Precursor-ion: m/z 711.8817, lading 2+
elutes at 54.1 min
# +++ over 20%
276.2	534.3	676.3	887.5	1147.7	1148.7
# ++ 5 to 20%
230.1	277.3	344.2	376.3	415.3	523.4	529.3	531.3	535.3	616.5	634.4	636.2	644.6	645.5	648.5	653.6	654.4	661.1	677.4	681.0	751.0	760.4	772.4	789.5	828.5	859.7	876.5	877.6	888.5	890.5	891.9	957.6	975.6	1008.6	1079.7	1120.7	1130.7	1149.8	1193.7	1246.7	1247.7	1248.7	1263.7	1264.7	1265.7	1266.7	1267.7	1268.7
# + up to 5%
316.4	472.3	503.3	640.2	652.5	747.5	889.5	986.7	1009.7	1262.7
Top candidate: [TMT6plex]-NAGGFLSVGDTR - 99%
Mods: a TMT 6/10/11-plex tag on the N-terminus
Matched intensity: 50%
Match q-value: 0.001
From protein: Rhodanese domain-containing protein (PCAL00307_LOCUS15045, A0A7S3ZZY4)
Species: Pelagomonas calceolata
Peaks accounted for:
y2: 276.2
b1: 344.2
b2: 415.3
b3: 472.3
y11-H2O++: 531.3
y6: 634.4
a5: 648.5
b5: 676.3
b5 13C: 677.4
y7: 747.5
b6-NH3: 772.4
b6: 789.5
b7: 876.5
b7 13C: 877.6
b8-H2O: 957.6
b8: 975.6
y10: 1008.6
y10 13C: 1009.7
y11: 1079.7
b10-NH3: 1130.7
b10: 1147.7
b10 13C: 1148.7
b11: 1248.7

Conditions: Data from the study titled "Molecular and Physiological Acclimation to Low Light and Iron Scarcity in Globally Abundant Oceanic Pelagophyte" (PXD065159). Sample species: Pelagomonas calceolata. Experimental condition: strain: CCMP1756; material: cells; medium: Aquil synthetic seawater; mixed conditions: iron replete, deplete and resupply at high and low light, day and night, plus pooled reference; fraction: 10. Digested with trypsin. Acquisition details: instrument LTQ Orbitrap Velos, fragmentation CID. Fragment tolerance: 0.5 m/z.